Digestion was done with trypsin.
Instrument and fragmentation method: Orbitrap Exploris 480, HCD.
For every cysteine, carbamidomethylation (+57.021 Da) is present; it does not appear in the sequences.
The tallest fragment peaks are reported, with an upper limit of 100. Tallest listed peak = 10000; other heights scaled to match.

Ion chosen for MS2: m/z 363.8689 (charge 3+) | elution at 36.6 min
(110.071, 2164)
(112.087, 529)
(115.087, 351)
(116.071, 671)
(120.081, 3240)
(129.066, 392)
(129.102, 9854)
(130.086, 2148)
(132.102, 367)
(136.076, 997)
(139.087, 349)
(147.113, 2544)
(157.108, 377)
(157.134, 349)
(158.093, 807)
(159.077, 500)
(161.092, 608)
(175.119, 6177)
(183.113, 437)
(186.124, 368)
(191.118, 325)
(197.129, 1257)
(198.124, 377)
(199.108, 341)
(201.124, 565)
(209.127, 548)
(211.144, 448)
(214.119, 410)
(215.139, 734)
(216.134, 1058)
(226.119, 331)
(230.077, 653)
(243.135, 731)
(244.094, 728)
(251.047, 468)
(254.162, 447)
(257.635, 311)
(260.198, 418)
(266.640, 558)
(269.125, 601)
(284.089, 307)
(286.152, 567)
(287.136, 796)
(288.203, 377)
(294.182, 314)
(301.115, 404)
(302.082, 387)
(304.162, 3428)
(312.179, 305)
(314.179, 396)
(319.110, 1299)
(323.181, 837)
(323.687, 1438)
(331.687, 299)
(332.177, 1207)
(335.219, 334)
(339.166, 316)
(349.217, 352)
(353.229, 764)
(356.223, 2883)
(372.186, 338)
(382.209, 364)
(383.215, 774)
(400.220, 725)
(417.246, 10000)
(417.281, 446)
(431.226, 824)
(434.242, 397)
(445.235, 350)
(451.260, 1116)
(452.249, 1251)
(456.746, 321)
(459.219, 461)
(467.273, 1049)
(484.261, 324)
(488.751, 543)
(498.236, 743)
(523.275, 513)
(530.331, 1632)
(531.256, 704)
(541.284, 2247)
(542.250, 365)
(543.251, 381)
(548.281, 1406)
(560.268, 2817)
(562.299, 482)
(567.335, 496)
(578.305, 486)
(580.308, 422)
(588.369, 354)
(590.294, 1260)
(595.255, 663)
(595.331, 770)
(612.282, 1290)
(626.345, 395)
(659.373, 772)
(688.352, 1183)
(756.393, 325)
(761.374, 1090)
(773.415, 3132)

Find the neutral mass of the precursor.
In daltons, 1088.585, from (m/z − 1.00728) × 3.

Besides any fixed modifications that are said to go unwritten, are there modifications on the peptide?
No.

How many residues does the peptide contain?
Residues: 9.

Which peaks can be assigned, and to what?
175.12 is y1 +R | 304.16 is y2 +E | 417.25 is y3 +L | 209.13 is y3²⁺ | 530.33 is y4 +I | 659.37 is y5 +E | 773.42 is y6 +N | 451.26 is y7²⁺ +K | 431.23 is b4 | 560.27 is b5 +E | 157.11 is y1-H2O | 158.09 is y1-NH3 | 286.15 is y2-H2O | 287.14 is y2-NH3 | 400.22 is y3-NH3 | 756.39 is y6-NH3 | 161.09 is a2 | 372.19 is KNE internal | 459.22 is SKNE internal | 112.09 is imm(R-NH3)

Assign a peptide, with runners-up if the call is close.
TSKNEILER (prob. 0.99)